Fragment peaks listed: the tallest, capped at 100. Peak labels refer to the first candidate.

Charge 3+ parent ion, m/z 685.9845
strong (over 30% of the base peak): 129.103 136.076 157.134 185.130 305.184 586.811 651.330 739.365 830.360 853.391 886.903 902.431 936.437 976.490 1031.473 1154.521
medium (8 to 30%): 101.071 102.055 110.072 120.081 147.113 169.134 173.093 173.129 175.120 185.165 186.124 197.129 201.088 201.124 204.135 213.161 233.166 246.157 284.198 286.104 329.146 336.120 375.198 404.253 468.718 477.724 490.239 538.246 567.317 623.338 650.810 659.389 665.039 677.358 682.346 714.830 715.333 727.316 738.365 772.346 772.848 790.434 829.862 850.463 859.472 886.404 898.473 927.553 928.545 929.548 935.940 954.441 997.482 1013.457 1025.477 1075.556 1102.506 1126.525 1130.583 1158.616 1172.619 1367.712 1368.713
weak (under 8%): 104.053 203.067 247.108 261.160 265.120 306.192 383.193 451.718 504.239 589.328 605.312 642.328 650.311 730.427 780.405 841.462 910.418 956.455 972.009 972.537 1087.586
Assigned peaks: 147.113 y1 +K; 204.135 y2 +G; 305.184 y3 +T; 404.253 y4 +V; 567.317 y5 +Y; 682.346 y6 +D; 739.365 y7 +G; 902.431 y8 +Y; 451.718 y8(2+); 1031.473 y9 +E; 1102.506 y10 +A; 538.246 b4; 651.330 b5 +I; 738.365 b6 +S; 853.391 b7 +D; 954.441 b8 +T; 477.724 b8(2+); 1025.477 b9 +A; 1154.521 b10 +E; 129.103 y1-H2O; 186.124 y2-H2O; 1013.457 y9-H2O; 936.437 b8-H2O; 468.718 b8-H2O(2+); 504.239 b9-H2O(2+); 623.338 a5; 997.482 a9; 1126.525 a10; 173.093 internal TA; 201.088 internal AE; 203.067 internal SD; 336.120 internal YGD; 102.055 Imm-E; 104.053 Imm-M; 136.076 Imm-Y
Shortlist:
1. MRYSISDTAEYGDYVTGK (99%)
Modifications: none
Theoretical neutral mass: 2054.9255 Da
Mass error: +3.0 ppm
Share of listed intensity explained: 49%
Backbone bonds with an ion: 14 of 17
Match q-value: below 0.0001
Precursor neutral mass: 2054.932 Da
Order not fixed by the main ion series: M1-S4
Likely also present: TVPVGEMAVNISR/2 at m/z 686.87, with 175.120 y1; 201.124 b2; 659.389 y6; 976.490 y9; 1075.556 y10; 1172.619 y11

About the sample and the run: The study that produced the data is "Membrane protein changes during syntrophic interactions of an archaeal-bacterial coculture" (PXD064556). The study covers Nitratidesulfovibrio vulgaris str. Hildenborough and Methanococcus maripaludis S2. Conditions of this sample: material: whole cells; medium: CCMA medium, anaerobic, 37 °C; time: stationary phase. The digest was prepared with trypsin. Which instrument and fragmentation? Orbitrap Exploris 480 and HCD.